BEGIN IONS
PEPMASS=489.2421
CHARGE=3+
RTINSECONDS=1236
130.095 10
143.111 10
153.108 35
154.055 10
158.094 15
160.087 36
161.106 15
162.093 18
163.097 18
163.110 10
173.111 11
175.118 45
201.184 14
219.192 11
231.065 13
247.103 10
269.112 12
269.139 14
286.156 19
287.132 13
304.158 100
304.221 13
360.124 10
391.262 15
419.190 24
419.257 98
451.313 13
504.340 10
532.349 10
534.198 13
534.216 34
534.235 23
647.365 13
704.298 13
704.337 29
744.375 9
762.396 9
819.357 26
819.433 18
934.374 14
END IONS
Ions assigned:
- 175.118: y(1)
- 304.158: y(2)
- 419.190: y(3)
- 534.216: y(4)
- 819.357: y(7)
- 934.374: y(8)
- 419.257: b(1)
- 532.349: b(2)
- 647.365: b(3)
- 762.396: b(4)
- 158.094: y(1)-NH3
- 286.156: y(2)-H2O
- 287.132: y(2)-NH3
- 744.375: b(4)-H2O
- 391.262: a(1)
- 504.340: a(2)
Peptide: (+304.21)-NLDDGIDDER
Match probability: 99%
Modified residues: an iTRAQ 8-plex tag on the N-terminus
Monoisotopic mass: 1464.6999 Da
Matched intensity: 54%
Bond coverage: 8 of 9
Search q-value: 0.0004
Protein match: Polyadenylate-binding protein (PABPC1, A0ABI7ZEA1)
Position in protein: 300-309
Taxon: Felis catus
Observed mass: 1464.704 Da
Stretches of unproven order: G5-I6

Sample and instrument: The sample was sourced from Felis catus. Experimental condition: time: 7 days post-infection. Digest: trypsin. What were the spectra measured on? TripleTOF 5600.